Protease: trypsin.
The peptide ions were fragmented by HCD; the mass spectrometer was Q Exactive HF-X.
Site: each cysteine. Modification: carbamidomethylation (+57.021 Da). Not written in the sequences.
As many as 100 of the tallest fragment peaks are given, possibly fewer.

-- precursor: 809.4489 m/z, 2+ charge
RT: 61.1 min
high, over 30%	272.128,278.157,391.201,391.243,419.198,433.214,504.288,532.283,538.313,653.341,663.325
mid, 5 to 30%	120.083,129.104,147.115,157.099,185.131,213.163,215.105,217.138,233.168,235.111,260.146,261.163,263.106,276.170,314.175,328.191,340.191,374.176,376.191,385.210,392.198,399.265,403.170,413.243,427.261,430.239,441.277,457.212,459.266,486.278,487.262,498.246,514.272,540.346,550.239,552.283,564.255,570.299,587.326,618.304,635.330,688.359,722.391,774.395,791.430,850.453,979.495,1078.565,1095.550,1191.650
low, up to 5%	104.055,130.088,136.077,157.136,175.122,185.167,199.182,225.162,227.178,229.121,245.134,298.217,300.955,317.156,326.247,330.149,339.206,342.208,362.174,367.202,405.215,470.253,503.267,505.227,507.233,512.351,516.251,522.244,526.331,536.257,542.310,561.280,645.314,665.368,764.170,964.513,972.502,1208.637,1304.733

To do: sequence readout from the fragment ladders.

The precursor ion at m/z 809.4489 carries charge 2+, so its neutral mass is 1616.883 Da.

y ions: C-terminus first, starting mass water plus a proton (19.018):
y1 175.122: +156.104 = R
y2 276.170: +101.048 = T
y3 405.215: +129.045 = E
y4 552.283: +147.068 = F
y5 665.368: +113.085 = L/I
y6 722.391: +57.023 = G
y7 850.453: +128.062 = Q
y8 979.495: +129.042 = E
y9 1078.565: +99.070 = V
y10 1191.650: +113.085 = L/I
y11 1304.733: +113.083 = L/I
Final y -> MH+: 313.16 = unidentified residues

b ladder as read from the N-terminus, with a proton (1.007) as the base:
b2 215.105: +214.098 = possibly D + V (order not shown)
b3 314.175: +99.070 = V
b4 427.261: +113.086 = L/I
b5 540.346: +113.085 = L/I

From these steps alone: [gap 214.098]VLLVEQGLFETR. L stands for leucine or isoleucine, which have the same mass.

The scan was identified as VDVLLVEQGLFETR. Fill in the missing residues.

214.098 Da is VD, whose residues add up to 214.095.
Calculated mass 1616.877 Da; observed 1616.883 Da.

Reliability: probable
Peak labels:
175.122,y(1)
276.170,y(2)
405.215,y(3)
552.283,y(4)
665.368,y(5)
722.391,y(6)
850.453,y(7)
979.495,y(8)
1078.565,y(9)
1191.650,y(10)
1304.733,y(11)
215.105,b(2)
314.175,b(3)
427.261,b(4)
540.346,b(5)
587.326,y(10)-H2O++
399.265,a(4)
512.351,a(5)
120.083,immonium F